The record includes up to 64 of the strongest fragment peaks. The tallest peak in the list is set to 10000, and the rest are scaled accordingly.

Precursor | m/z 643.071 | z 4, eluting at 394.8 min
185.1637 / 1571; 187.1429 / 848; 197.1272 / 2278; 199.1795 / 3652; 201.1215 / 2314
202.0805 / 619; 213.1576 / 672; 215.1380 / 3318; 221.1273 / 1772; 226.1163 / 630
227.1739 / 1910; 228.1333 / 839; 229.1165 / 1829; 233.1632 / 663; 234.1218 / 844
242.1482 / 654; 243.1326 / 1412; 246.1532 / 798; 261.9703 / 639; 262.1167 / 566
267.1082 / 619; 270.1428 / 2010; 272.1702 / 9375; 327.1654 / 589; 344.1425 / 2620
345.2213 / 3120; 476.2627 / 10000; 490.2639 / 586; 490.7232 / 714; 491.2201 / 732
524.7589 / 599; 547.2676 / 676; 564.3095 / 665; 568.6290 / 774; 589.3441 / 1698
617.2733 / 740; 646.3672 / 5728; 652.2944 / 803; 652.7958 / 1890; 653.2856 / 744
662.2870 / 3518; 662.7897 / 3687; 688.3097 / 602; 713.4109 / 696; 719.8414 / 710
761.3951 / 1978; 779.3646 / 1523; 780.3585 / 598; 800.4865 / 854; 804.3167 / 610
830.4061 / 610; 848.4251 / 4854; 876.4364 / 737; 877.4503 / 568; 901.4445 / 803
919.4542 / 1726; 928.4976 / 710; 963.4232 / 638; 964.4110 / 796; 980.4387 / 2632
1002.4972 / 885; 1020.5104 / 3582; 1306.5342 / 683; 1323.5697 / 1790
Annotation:
y2 +AR	246.15
y3 +V	345.22
y4 +M	476.26
y5 +I	589.34
y6 +G	646.37
y7 +D	761.40
y8 +S	848.43
y9 +A	919.45
y10 +T	1020.51
b2 +IE	243.13
b7	779.36
b9 +SN	980.44
b9(2+)	490.72
b10(2+) +I	547.27
b12 +DD	1323.57
b12(2+)	662.29
y8-H2O	830.41
y9-H2O	901.44
y10-H2O	1002.50
b9-NH3	963.42
b12-NH3	1306.53
b12-H2O(2+)	653.29
a2	215.14
internal II-CO	199.18
internal ID-CO	201.12
internal SN	202.08
internal II	227.17
internal NI	228.13
internal ID	229.12
internal HE	267.11
internal IDD	344.14
b9(2+) iso1	491.22
b12(2+) iso1	662.79
Top candidate: IENHEGVSNIDDIITASDGIMVAR
Confidence: 0.99
Chemical formula: C107H177N31O40S
Calculated monoisotopic mass: 2568.2490 Da
Cleavages seen: 14 of 23
Precursor neutral mass: 2568.255 Da
Order taken from the database: I1-E2, N3-V7, S8-N9, A23-R24

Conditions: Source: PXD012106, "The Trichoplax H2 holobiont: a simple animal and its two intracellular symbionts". The sample was prepared from Trichoplax sp. H2. Recorded for this sample: material: whole animals. The protease here was trypsin. The mass spectrometer used was Q Exactive, with HCD as the fragmentation method.